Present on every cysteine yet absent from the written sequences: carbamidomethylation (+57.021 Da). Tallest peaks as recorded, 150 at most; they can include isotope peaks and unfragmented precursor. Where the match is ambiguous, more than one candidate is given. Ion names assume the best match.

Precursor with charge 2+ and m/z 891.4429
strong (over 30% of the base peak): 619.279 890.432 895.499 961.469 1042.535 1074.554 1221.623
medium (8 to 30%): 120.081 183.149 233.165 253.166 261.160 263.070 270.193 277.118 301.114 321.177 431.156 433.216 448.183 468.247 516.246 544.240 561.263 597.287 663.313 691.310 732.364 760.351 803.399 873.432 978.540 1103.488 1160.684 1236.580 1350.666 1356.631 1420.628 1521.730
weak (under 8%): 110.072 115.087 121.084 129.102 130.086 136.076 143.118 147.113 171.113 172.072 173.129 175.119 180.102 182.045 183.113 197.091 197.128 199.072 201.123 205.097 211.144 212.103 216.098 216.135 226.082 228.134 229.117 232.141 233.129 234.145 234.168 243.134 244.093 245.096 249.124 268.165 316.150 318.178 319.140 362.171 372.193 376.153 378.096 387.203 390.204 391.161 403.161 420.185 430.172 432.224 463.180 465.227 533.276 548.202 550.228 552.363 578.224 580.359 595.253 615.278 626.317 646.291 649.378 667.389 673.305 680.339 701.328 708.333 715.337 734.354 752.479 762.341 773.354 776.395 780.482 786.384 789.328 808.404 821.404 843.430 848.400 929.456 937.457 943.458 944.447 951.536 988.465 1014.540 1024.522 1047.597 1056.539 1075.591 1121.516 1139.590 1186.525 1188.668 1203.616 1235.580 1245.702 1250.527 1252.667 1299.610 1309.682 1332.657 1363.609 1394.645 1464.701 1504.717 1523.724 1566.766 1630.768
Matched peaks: 120.081 F immonium, 121.084 F immonium isotope, 143.118 internal IG-CO, 171.113 internal IG, 172.072 internal GN, 175.119 y1+, 205.097 internal FG, 216.098 internal NE-CO, 226.082 internal NE-H2O, 232.141 y2+, 233.165 a2+, 234.168 a2+ isotope, 244.093 internal NE, 249.124 internal EF-CO, 261.160 b2+, 277.118 internal EF, 301.114 internal GNE, 318.178 b3+, 319.140 internal FGN, 372.193 internal EFI-H2O, 390.204 internal EFI, 391.161 internal NEF, 432.224 b4+, 433.216 y4+, 448.183 internal FGNE, 533.276 a5+, 544.240 b5-NH3+, 561.263 b5+, 619.279 y6+, 680.339 a6+, 691.310 b6-NH3+, 708.333 b6+, 715.337 y7-NH3+, 732.364 y7+, 803.399 y8+, 943.458 y10-H2O+, 944.447 y10-NH3+, 961.469 y10+, 1056.539 y11-H2O+, 1074.554 y11+, 1221.623 y12+, 1332.657 b13-NH3+, 1350.666 y13+, 1464.701 y14+, 1521.730 y15+
Proposed sequence: IFGNEFIASAIGENSGR (0.99)
Modifications: none | Elemental formula: C78H120N22O26 | Theoretical neutral mass: 1780.8744 Da | Bond coverage: 12 of 16 | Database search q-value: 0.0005 | Neutral mass: 1780.871 Da | Order not fixed by the main ion series: I1-F2, A8-S9, G12-E13, N14-S15

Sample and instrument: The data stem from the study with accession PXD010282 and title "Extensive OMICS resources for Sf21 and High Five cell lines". The study's record names Spodoptera frugiperda and Trichoplusia ni. Experimental condition: strain: Sf21; material: cells; extract: tryptic peptides, high pH reversed-phase prefractionated; method: MaxQuant Andromeda peak list, HCD FTMS. The peptides result from digestion with trypsin. Fragment m/z values are singly charged equivalents where a charge could be assigned, and as recorded otherwise.